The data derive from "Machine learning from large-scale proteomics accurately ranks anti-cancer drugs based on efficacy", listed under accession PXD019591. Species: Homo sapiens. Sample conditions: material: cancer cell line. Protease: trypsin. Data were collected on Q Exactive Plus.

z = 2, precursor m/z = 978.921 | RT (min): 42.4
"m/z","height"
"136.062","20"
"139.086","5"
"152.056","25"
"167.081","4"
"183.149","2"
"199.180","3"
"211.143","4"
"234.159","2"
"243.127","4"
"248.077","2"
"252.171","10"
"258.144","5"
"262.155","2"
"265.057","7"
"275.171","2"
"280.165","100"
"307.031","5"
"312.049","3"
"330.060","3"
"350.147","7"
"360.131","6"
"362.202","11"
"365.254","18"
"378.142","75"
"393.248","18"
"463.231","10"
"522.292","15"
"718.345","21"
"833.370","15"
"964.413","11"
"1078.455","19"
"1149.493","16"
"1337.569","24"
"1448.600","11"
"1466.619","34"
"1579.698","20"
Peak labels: [(275.171, "y2+ +QK"), (362.202, "y3+ +S"), (718.345, "y6+ +NNQ"), (833.370, "y7+ +D"), (964.413, "y8+ +M"), (1078.455, "y9+ +N"), (1149.493, "y10+ +A"), (1337.569, "y12+ +ST"), (1466.619, "y13+ +E"), (1579.698, "y14+ +I"), (265.057, "b2+ +S[Phospho]P"), (378.142, "b3+ +L"), (258.144, "y2-NH3+"), (1448.600, "y13-H2O+"), (167.081, "b2-H3PO4+"), (280.165, "b3-H3PO4+"), (360.131, "b3-H2O+"), (393.248, "b4-H3PO4+"), (522.292, "b5-H3PO4+"), (350.147, "a3+"), (183.149, "PL-CO internal"), (211.143, "PL internal")]
Rank 1: S[Phospho]PLIESTANMDNNQSQK
Est. probability: 0.99
PTMs: phosphorylation on S1; Formula: C75H126N23O34PS; Intensity explained: 80%; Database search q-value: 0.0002; Protein: Protein phosphatase 1 regulatory subunit 12A (PPP1R12A, O14974); Organism: Homo sapiens